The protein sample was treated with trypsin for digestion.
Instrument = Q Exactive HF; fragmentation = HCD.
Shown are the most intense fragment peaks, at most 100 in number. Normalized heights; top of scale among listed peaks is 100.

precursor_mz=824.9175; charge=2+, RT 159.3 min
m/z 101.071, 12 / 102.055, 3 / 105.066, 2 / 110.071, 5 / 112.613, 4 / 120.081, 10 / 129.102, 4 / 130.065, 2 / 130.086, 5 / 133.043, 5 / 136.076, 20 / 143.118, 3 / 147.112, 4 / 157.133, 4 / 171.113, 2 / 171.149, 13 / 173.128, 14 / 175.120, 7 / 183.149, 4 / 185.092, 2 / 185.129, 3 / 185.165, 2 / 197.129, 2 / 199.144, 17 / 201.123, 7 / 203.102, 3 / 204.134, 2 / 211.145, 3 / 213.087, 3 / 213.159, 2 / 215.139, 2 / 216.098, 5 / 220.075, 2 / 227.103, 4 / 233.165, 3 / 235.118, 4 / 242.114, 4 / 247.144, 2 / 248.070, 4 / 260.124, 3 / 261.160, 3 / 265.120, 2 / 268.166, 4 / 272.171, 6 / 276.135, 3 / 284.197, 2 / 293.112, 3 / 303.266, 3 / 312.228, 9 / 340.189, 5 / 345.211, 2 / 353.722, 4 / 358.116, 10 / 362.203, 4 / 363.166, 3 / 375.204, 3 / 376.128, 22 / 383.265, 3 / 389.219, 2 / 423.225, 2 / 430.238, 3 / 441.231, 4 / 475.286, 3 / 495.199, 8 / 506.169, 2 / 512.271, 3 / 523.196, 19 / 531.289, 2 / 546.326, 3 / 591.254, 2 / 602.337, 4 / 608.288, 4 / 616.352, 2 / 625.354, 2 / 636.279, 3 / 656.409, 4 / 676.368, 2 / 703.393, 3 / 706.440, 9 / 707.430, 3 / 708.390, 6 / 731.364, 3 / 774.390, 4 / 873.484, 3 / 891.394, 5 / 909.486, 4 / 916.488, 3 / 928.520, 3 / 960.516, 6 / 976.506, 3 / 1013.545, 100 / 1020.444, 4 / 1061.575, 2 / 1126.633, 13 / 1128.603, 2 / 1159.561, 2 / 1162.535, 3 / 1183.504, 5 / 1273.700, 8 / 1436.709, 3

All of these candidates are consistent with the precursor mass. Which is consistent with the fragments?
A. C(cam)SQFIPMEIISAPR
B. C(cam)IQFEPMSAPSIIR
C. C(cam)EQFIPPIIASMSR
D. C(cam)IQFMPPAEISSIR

Best fit: A
In terms of matched b and y ions, the counts are 12 for A, 2 for B, 3 for C and 1 for D.

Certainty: 99%
Explained peaks: 101.071 [immonium Q], 102.055 [immonium E], 120.081 [immonium F], 133.043 [a1], 175.120 [y1], 220.075 [a2], 248.070 [b2], 272.171 [y2], 358.116 [b3-H2O], 363.166 [internal-SQF], 376.128 [b3], 389.219 [internal-QFI], 430.238 [y4], 495.199 [a4], 506.169 [b4-NH3], 523.196 [b4], 608.288 [a5], 636.279 [b5], 656.409 [y6], 916.488 [y8], 1013.545 [y9], 1126.633 [y10], 1273.700 [y11]